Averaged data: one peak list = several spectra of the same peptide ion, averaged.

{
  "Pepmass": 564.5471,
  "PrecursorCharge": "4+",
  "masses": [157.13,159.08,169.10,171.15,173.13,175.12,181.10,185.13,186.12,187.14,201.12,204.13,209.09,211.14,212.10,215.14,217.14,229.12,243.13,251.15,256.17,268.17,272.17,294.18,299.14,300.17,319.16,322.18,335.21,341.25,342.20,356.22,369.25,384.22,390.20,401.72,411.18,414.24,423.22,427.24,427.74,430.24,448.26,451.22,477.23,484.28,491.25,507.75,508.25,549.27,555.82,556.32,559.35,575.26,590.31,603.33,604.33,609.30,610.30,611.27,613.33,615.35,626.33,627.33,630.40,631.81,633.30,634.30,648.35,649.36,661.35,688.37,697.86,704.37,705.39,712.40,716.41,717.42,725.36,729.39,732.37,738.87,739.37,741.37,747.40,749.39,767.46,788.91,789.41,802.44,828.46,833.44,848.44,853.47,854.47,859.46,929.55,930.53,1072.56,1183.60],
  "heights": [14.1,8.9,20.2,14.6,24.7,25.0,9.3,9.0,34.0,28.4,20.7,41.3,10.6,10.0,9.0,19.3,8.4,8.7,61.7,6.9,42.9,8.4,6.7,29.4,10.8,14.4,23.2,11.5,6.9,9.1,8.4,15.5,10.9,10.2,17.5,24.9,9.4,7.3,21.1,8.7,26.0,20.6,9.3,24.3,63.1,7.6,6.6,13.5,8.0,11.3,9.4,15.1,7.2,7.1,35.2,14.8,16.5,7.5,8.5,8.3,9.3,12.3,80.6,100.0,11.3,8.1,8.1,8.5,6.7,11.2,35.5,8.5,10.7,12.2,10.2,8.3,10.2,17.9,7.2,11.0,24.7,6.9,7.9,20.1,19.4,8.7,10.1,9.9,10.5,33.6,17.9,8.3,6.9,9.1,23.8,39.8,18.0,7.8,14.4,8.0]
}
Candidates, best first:
1. (+57.02)-VVKTFDTPTHPNSLALSADGK (0.80)
2. VVK(+57.02)TFDTPTHPNSLALSADGK (0.10)
3. VVKTFD(+57.02)TPTHPNSLALSADGK (0.05)
These differ only in where the modification sits.
Species: Escherichia coli
Annotated peaks under the best match: 477.23 is y5; 256.17 is b2; 204.13 is y2; 661.35 is y7; 590.31 is y6; 186.12 is y2-H2O; 732.37 is b13-H2O++; 319.16 is y3; 741.37 is b13++; 747.40 is b6; 390.20 is y4; 1072.56 is y11; 615.35 is b5-NH3; 704.37 is y14++; 322.18 is y7-H2O++; 729.39 is b6-H2O; 299.14 is internal PNS; 697.86 is b12++; 789.41 is b14-NH3++; 788.91 is b14-H2O++; 634.30 is internal PTHPNS; 833.44 is b15++; 1183.60 is b10

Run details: The sample was taken from Escherichia coli. Precursors were fragmented using HCD.